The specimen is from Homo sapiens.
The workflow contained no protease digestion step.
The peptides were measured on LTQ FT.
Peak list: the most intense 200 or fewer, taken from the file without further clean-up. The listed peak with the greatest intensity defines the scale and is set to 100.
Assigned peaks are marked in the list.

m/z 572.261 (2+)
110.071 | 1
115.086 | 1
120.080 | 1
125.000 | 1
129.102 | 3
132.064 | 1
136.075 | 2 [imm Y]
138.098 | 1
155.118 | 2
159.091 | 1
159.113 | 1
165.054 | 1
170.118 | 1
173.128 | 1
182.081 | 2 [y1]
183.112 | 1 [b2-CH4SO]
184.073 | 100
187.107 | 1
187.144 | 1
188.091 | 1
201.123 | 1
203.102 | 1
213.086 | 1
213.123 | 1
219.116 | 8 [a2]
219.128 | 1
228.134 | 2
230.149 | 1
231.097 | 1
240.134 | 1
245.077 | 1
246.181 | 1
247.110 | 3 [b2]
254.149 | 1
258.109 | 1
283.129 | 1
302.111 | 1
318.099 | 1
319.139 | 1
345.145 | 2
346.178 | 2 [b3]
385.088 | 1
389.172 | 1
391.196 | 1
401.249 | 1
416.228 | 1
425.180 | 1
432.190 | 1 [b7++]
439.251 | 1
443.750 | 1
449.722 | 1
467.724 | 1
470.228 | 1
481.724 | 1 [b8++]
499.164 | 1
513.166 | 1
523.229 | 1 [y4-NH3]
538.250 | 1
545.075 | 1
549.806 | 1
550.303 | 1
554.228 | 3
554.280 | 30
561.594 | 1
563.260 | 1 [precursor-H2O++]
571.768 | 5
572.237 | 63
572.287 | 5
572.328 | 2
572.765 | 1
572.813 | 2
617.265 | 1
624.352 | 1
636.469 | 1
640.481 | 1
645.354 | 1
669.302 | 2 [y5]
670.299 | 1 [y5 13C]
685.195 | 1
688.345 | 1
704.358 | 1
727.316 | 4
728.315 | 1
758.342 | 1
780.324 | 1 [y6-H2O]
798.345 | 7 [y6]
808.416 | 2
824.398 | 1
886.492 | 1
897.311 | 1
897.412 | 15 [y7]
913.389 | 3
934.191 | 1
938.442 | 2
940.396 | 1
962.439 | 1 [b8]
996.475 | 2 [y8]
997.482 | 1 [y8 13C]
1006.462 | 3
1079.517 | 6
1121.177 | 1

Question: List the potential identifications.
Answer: M(+15.99)VVEERCVY - confident
Likely also present: KTWPSSHNW (2+, m/z 571.77): b2 230.149, y2 319.139, b3 416.228, y6 727.316, b7 824.398, y7 913.389, b8 938.442